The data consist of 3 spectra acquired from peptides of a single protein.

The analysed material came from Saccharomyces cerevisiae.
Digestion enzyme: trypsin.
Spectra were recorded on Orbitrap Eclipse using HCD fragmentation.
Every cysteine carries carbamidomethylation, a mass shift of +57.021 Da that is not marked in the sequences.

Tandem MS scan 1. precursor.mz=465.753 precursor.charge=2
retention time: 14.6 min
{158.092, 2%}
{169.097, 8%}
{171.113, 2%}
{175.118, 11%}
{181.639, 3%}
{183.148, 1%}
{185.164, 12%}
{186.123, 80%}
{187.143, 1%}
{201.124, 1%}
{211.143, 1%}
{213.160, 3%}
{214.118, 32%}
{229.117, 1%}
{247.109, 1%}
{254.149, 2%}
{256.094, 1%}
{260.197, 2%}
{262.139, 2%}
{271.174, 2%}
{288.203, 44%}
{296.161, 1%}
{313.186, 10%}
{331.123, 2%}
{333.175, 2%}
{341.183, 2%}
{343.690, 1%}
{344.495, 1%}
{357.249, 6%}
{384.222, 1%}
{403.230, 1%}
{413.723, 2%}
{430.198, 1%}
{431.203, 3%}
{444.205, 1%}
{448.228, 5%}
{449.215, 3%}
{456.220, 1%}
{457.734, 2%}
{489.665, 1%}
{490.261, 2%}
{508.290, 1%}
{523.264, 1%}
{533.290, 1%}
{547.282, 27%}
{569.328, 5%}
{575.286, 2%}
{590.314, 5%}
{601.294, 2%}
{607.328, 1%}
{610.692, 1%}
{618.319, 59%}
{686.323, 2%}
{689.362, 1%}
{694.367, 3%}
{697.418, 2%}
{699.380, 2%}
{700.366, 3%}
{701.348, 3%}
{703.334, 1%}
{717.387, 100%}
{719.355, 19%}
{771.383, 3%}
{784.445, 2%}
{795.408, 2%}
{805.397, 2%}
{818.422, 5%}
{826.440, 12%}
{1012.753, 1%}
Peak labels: y1 (175.118), y2 (288.203), y3 (403.230), y4 (490.261), y5 (547.282), y6 (618.319), y7 (717.387), b2 (214.118), b3 (313.186), b4 (384.222), y1-NH3 (158.092), y2-NH3 (271.174), y6-NH3 (601.294), y7-H2O (699.380), y7-NH3 (700.366), b3-NH3 (296.161), a2 (186.123), internal-VA (171.113), internal-DL-CO (201.124), internal-DL (229.117), internal-AGSD (331.123)
Top candidate: NVVAGSDLR
Match probability: 99%

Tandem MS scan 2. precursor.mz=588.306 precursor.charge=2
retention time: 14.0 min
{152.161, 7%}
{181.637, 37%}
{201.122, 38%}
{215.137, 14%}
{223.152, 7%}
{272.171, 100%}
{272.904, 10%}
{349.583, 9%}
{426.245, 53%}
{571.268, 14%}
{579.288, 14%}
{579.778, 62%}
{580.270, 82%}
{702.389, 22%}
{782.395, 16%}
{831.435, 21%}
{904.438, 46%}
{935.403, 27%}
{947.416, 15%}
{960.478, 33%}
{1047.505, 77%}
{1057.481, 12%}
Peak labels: y2 (272.171), y4 (426.245), y6 (702.389), y7 (831.435), y8 (960.478), y9 (1047.505), b8 (904.438)
Top candidate: KSEELYPGRP
Match probability: 99%

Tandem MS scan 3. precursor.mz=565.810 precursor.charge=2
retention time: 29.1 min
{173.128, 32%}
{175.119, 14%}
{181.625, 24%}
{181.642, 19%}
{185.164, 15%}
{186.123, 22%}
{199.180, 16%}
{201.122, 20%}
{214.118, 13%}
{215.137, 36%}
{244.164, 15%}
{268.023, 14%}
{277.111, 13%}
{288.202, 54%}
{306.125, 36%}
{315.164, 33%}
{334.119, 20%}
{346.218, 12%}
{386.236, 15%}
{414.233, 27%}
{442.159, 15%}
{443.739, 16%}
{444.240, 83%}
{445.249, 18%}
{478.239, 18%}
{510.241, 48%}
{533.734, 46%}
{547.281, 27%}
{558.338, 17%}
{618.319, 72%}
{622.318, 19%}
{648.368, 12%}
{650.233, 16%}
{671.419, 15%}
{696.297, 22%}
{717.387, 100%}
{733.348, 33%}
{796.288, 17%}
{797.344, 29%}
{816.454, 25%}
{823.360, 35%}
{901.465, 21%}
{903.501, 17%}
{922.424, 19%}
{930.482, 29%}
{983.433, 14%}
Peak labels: y1 (175.119), y2 (288.202), y5 (547.281), y6 (618.319), y7 (717.387), y8 (816.454), b2 (201.122), b3 (315.164), b4 (414.233), a2 (173.128), a4 (386.236)
Top candidate: SLNVVAGSDLR
Match probability: 99%

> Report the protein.
Pyruvate kinase 1 (CDC19, P00549).

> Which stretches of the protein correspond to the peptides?
SLNVVAGSDLR (9-19), NVVAGSDLR (11-19), KSEELYPGRP (69-78).

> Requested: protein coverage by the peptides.
Coverage by residue: 21 of 500 (4%).